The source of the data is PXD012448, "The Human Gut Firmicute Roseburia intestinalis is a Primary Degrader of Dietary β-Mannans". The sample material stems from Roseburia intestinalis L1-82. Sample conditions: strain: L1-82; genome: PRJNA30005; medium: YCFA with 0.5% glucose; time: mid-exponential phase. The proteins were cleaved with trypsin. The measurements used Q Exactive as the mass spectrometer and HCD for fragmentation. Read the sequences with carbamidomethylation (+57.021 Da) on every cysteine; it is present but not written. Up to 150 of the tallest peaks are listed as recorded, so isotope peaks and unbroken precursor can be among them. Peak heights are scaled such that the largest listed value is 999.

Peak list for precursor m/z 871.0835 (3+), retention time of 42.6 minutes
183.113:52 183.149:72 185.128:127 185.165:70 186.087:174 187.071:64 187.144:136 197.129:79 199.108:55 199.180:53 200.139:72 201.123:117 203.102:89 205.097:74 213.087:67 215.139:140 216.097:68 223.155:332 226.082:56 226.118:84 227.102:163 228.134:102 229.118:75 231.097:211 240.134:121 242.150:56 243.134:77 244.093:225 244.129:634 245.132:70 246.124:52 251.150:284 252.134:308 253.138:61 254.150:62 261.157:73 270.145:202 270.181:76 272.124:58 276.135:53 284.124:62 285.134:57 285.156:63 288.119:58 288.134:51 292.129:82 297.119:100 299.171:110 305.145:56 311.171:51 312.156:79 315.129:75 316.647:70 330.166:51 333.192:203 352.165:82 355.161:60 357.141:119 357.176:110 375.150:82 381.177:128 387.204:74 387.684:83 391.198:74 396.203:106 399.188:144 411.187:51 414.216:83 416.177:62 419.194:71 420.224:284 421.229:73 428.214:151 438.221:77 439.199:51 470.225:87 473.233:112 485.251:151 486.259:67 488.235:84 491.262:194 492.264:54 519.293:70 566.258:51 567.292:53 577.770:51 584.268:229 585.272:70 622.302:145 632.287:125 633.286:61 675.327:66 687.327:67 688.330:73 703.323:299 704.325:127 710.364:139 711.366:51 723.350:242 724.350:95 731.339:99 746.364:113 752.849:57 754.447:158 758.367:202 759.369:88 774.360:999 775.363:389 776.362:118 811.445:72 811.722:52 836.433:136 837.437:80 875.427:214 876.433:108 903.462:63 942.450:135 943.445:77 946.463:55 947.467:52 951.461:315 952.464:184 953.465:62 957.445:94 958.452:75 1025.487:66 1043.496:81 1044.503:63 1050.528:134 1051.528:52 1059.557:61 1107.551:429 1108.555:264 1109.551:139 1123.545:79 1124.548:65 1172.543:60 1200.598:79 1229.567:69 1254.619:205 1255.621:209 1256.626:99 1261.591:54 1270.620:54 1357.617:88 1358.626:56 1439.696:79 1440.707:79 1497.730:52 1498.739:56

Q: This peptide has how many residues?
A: 24 residues in total.

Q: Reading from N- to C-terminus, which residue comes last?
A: K, lysine.

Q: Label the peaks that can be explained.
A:
333.192 → y2 +WK
420.224 → y3 +S
491.262 → y4 +A
622.302 → y5 +M
723.350 → y6 +T
836.433 → y7 +I
951.461 → y8 +D
1050.528 → y9 +V
1107.551 → y10 +G
1254.619 → y11 +F
1439.696 → y13 +GQ
251.150 → b2 +HI
414.216 → b3 +Y
485.251 → b4 +A
632.287 → b5 +M[Oxidation]
316.647 → b5++
703.323 → b6 +A
352.165 → b6++
774.360 → b7 +A
387.684 → b7++
942.450 → b9 +PA
1043.496 → b10 +T
1172.543 → b11 +E
1229.567 → b12 +G
1357.617 → b13 +Q
752.849 → b14++ +F
396.203 → b3-H2O
710.364 → b7-CH4SO
1025.487 → b10-H2O
577.770 → b11-H2O++
223.155 → a2
675.327 → a6
746.364 → a7
186.087 → internal GQ
187.071 → internal EG
187.144 → internal IT-CO
197.129 → internal IT-H2O
201.123 → internal DI-CO
203.102 → internal TE-CO
205.097 → internal FG
213.087 → internal TE-H2O
215.139 → internal IT
229.118 → internal DI
231.097 → internal TE
240.134 → internal AAP
252.134 → internal PAT-H2O
270.145 → internal PAT
272.124 → internal GVD
276.135 → internal QF
288.119 → internal TEG
297.119 → internal EGQ-H2O
311.171 → internal AAPA
312.156 → internal DIT-H2O
315.129 → internal EGQ
330.166 → internal DIT
399.188 → internal PATE
416.177 → internal TEGQ
419.194 → internal FGVD
584.268 → internal PATEGQ
253.138 → internal PAT-H2O isotope
421.229 → y3 isotope
486.259 → b4 isotope
492.264 → y4 isotope
585.272 → internal PATEGQ isotope
633.286 → b5 isotope
704.325 → b6 isotope
711.366 → b7-CH4SO isotope
724.350 → y6 isotope
775.363 → b7 isotope
776.362 → b7 2nd isotope
837.437 → y7 isotope
943.445 → b9 isotope
952.464 → y8 isotope
953.465 → y8 2nd isotope
1044.503 → b10 isotope
1051.528 → y9 isotope
1108.555 → y10 isotope
1109.551 → y10 2nd isotope
1255.621 → y11 isotope
1256.626 → y11 2nd isotope
1358.626 → b13 isotope
1440.707 → y13 isotope

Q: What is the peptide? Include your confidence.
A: HIYAM[Oxidation]AAPATEGQFGVDITMASWK
Confidence: 99%
Other candidates: -

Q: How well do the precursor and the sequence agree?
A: The expected m/z is 871.0822, making the error +1.5 ppm.

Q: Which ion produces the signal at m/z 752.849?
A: Peak m/z 752.849 -> b14++: the first 14 residues (HIYAMAAPATEGQF), charge 2+.

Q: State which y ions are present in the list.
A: y2, y3, y4, y5, y6, y7, y8, y9, y10, y11 and y13.

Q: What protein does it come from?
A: Iron hydrogenase 1 (RIL182_02332, A0AAQ2Z6R5), residues 209 to 232 (shared; other genes: 1).